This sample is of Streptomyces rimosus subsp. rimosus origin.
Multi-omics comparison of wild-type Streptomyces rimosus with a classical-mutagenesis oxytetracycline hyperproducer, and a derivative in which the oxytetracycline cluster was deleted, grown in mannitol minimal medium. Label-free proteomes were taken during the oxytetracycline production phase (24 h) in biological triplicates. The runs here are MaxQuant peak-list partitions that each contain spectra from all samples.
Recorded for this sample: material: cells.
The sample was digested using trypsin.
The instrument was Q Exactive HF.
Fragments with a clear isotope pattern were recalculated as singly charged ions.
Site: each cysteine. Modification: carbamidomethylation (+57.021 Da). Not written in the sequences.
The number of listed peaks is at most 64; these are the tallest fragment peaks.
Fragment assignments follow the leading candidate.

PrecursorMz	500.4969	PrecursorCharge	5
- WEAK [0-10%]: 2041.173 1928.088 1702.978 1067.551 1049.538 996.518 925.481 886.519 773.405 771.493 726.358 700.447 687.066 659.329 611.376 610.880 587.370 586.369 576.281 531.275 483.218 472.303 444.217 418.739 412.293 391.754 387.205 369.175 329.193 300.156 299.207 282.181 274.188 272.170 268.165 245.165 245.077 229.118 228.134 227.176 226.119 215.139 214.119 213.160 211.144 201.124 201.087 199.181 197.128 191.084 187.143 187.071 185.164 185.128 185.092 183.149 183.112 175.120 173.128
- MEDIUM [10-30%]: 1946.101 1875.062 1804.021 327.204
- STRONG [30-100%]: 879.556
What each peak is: 175.120 is y1, 185.128 is int. IA, 185.164 is int. VI-CO, 199.181 is int. IL-CO, 201.124 is int. DI-CO, 213.160 is int. VI, 214.119 is b3, 227.176 is int. IL, 229.118 is int. DI, 282.181 is int. PAL, 299.207 is a4, 327.204 is b4, 329.193 is y3, 391.754 is y7++, 610.880 is y11++, 687.066 is y19+++, 879.556 is y8, 1702.978 is y15, 1804.021 is y16, 1875.062 is y17, 1928.088 is y18-H2O, 1946.101 is y18, 2041.173 is y19-H2O
Suggested sequence: GGVILIAATNRPDILDPALLRPGR, near certain
Modified residues: none | Monoisotopic mass: 2497.4493 Da | Matched intensity: 65% | Bond coverage: 12 of 23 | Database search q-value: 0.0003 | Protein match: ATP-dependent zinc metalloprotease FtsH (ftsH1, A0ABY3Z1S7) | Location: 308-331 | Measured neutral mass: 2497.448 Da | Residues the ladder does not order: G1-V3, N10-D13, I14-D16, A18-R21, P22-G23